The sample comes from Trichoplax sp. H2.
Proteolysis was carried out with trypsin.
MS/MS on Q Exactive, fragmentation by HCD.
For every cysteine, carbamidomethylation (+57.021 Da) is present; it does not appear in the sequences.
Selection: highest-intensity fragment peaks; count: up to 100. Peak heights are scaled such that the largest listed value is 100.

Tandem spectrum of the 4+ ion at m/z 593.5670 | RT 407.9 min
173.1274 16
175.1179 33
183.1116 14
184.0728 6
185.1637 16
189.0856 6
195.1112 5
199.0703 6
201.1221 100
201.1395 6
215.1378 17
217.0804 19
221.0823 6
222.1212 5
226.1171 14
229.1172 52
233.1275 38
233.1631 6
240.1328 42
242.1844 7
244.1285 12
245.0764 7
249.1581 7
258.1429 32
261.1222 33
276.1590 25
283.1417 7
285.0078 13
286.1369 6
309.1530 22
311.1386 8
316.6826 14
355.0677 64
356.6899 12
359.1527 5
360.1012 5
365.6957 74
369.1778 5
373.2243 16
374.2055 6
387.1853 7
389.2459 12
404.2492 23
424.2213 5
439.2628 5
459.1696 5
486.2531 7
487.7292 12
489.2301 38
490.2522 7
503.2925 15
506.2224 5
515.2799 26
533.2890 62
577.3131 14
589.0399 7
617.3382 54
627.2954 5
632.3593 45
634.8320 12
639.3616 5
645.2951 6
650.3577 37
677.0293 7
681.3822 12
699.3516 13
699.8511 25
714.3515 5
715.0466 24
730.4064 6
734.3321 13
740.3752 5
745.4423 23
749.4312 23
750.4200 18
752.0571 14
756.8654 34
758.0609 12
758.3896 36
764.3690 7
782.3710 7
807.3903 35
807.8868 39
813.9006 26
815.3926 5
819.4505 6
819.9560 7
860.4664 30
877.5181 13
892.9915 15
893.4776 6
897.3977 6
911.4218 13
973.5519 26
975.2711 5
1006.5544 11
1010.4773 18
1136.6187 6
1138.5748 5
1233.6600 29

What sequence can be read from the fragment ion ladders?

Charge 4+ and m/z 593.5670 put the neutral mass of the precursor at 2370.239 Da.

Series: y; read from: C-terminus; start: water plus a proton (19.018):
y? 404.2492: +385.2314 = an unresolved gap
y? 533.2890: +129.0398 = E
y? 632.3593: +99.0703 = V
y? 745.4423: +113.0830 = L/I
y? 860.4664: +115.0241 = D
y? 973.5519: +113.0855 = L/I
y? 1136.6187: +163.0668 = Y
y? 1233.6600: +97.0413 = P
MH+ - last y ion: 1137.59 = an unresolved gap

b ions, from the N-terminus, starting at a proton (1.007):
b2 229.1172: +228.1099 = tentatively D + L/I, or E + V, or M + P, order unknown
b4 459.1696: +230.0524 = a mass that would fit D + D
b6 734.3321: +275.1625 = tentatively F + K, order unknown
b7 897.3977: +163.0656 = Y
b8 1010.4773: +113.0796 = L/I
b9 1138.5748: +128.0975 = K

From these steps alone: [228.1099][230.0524][275.1625]YLKPYLDLVE[385.2314]. Read L as L or I.

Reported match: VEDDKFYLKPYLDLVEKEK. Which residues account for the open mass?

Gap 228.1099 -> VE (228.111)
Gap 230.0524 -> DD (230.054)
Gap 275.1625 -> KF (275.163)
Gap 385.2314 -> KEK (385.233)
Peptide mass: 2370.236 Da (calculated).

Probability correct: 99%
Peak assignments: 201.1221 = a(2) | 217.0804 = internal ED-CO | 229.1172 = b(2) | 233.1275 = internal PY-CO | 242.1844 = internal LK | 244.1285 = internal DK | 245.0764 = internal ED | 258.1429 = y(2)-H2O | 261.1222 = internal PY | 283.1417 = internal FY-CO | 311.1386 = internal FY | 316.6826 = y(5) 2+ | 359.1527 = b(6)-NH3 2+ | 360.1012 = internal EDD | 369.1778 = internal EKE-H2O | 373.2243 = y(6) 2+ | 374.2055 = internal PYL | 387.1853 = internal EKE | 404.2492 = y(3) | 424.2213 = internal FYL | 459.1696 = b(4) | 486.2531 = internal VEKE | 489.2301 = internal PYLD | 506.2224 = internal DDKF | 515.2799 = y(4)-H2O | 533.2890 = y(4) | 617.3382 = y(10) 2+ | 632.3593 = y(5) | 681.3822 = y(11) 2+ | 699.8511 = b(11) 2+ | 715.0466 = y(17) 3+ | 734.3321 = b(6) | 745.4423 = y(6) | 758.0609 = y(18) 3+ | 813.9006 = b(13) 2+ | 819.4505 = y(13) 2+ | 819.9560 = y(13) 2+ isotope | 860.4664 = y(7) | 892.9915 = y(14) 2+ | 897.3977 = b(7) | 973.5519 = y(8) | 1010.4773 = b(8) | 1136.6187 = y(9) | 1138.5748 = b(9) | 1233.6600 = y(10)
Probably co-isolated: HKESYLTDEDFEKVFNITR, 4+, precursor 593.55. Ions: 175.1179 = y(1) | 389.2459 = y(3) | 503.2925 = y(4) | 645.2951 = b(5) | 650.3577 = y(5) | 749.4312 = y(6) | 877.5181 = y(7)